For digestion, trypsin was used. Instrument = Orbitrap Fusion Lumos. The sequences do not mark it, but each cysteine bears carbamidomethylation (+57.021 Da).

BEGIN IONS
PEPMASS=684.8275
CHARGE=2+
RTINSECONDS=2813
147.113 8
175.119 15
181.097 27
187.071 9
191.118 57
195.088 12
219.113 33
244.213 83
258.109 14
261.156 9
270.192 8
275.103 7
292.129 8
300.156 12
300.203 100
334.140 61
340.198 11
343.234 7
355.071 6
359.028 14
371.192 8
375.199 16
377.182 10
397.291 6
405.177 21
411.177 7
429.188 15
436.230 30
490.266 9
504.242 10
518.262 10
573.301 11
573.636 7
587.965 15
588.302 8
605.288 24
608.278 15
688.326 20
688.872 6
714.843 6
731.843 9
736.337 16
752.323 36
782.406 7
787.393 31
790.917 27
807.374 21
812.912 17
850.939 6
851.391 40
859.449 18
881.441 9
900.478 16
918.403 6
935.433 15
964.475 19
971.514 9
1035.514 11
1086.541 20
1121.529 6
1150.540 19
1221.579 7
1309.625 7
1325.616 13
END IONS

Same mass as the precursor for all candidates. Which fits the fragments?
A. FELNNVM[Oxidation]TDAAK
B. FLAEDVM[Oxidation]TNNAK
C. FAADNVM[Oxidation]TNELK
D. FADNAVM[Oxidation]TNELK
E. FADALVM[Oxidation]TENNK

FADALVM[Oxidation]TENNK, candidate E. The b and y ions that match come to 3 for A, 3 for B, 6 for C, 7 for D and 15 for E.

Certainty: 0.99
Peak identities: [(147.113, "y_1"), (191.118, "a_2"), (219.113, "b_2"), (258.109, "internal-ADA"), (261.156, "y_2"), (300.156, "internal-DAL"), (334.140, "b_3"), (371.192, "internal-ADAL"), (375.199, "y_3"), (377.182, "a_4"), (405.177, "b_4"), (490.266, "a_5"), (504.242, "y_4"), (518.262, "b_5"), (605.288, "y_5"), (688.326, "y_6-CH4SO"), (752.323, "y_6"), (787.393, "y_7-CH4SO"), (851.391, "y_7"), (900.478, "y_8-CH4SO"), (964.475, "y_8"), (971.514, "y_9-CH4SO"), (1035.514, "y_9"), (1086.541, "y_10-CH4SO"), (1150.540, "y_10"), (1221.579, "y_11")]